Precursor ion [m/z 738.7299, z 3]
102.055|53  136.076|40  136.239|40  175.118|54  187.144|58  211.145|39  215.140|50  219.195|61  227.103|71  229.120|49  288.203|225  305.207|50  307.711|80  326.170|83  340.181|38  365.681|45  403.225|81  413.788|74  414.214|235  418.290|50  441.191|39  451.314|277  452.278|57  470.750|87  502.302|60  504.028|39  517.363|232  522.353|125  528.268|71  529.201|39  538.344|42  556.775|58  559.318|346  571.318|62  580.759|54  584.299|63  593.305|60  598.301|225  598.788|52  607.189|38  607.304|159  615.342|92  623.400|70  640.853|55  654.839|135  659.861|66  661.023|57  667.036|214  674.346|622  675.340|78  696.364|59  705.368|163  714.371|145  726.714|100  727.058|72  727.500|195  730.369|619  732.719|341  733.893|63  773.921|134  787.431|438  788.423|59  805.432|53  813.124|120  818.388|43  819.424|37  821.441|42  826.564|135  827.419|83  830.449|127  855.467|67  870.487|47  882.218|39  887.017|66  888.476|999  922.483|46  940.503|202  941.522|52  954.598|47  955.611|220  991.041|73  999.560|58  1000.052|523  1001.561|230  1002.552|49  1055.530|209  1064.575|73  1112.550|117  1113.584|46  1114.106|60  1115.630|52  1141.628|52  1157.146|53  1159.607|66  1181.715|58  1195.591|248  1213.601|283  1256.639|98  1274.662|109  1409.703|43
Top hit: (+304.21)-FYDPLDGTLTLDGVDLR
Estimated confidence: almost certain, 99%
Alternative assignments: none found
Formula: C93[13C]7H156N23[15N]O32 | Error: +7.0 ppm | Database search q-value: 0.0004 | From protein: Uncharacterized protein (PHATRDRAFT_bd1613, B7S3T5) | Residues: 434-450 | Protein's organism: Phaeodactylum tricornutum | Order taken from the database: none
What each peak is: 888.48: y8+, 674.35: y6+, 730.37: b3+, 787.43: y7+, 559.32: y5+, 732.72: precursor-H2O+++, 1213.60: b8+, 1195.59: b8-H2O+, 1001.56: y9+, 288.20: y2+, 1055.53: b6+, 940.50: b5+, 1112.55: b7+, 1274.66: y12+, 1256.64: y12-H2O+, 615.34: b2+, 326.17: int(DPL), 827.42: b4+, 403.23: y3+, 733.89: y14-H2O++, 571.32: y11-H2O++, 502.30: y4+, 187.14: int(TL-CO), 452.28: b1+, 175.12: y1+, 1141.63: y11-H2O+, 215.14: int(TL), 922.48: b5-H2O+, 1409.70: b10-H2O+, 136.08: imm. Y, 211.15: int(PL)

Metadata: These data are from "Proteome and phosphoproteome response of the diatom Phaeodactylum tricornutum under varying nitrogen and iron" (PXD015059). Species of origin: Phaeodactylum tricornutum. Protease: trypsin. The peptides were measured on LTQ Orbitrap Velos.